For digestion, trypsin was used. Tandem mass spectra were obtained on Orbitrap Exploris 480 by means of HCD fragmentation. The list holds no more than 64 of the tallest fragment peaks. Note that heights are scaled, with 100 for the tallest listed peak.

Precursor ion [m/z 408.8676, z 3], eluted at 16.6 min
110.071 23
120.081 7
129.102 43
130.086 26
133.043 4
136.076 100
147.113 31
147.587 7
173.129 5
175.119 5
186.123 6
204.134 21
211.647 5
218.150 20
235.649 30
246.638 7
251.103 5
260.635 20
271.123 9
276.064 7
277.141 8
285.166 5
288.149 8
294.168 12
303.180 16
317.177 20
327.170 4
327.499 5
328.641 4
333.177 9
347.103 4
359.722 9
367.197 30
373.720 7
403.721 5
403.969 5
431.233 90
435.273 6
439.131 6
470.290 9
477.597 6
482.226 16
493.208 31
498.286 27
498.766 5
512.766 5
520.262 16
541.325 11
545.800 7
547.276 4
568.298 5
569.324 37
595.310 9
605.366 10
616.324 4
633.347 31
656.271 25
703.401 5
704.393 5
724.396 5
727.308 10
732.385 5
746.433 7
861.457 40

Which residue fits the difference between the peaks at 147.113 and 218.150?
Gap 71.037: alanine (A), residue mass 71.037.

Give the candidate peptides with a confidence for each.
{"MRPLAYC[+57.0215]DAK": 0.99}

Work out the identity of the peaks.
129.102 is y1-H2O; 130.086 is y1-NH3; 133.043 is Imm-C(cam); 136.076 is Imm-Y; 147.113 is y1; 218.150 is y2; 271.123 is b2-NH3; 285.166 is b5²⁺; 288.149 is b2; 328.641 is y5²⁺; 333.177 is y3; 347.103 is internal-C[+57.0215]DA; 439.131 is internal-YC[+57.0215]D; 470.290 is a4; 493.208 is y4; 498.286 is b4; 541.325 is a5; 547.276 is y9²⁺; 569.324 is b5; 656.271 is y5; 704.393 is a6; 727.308 is y6; 732.385 is b6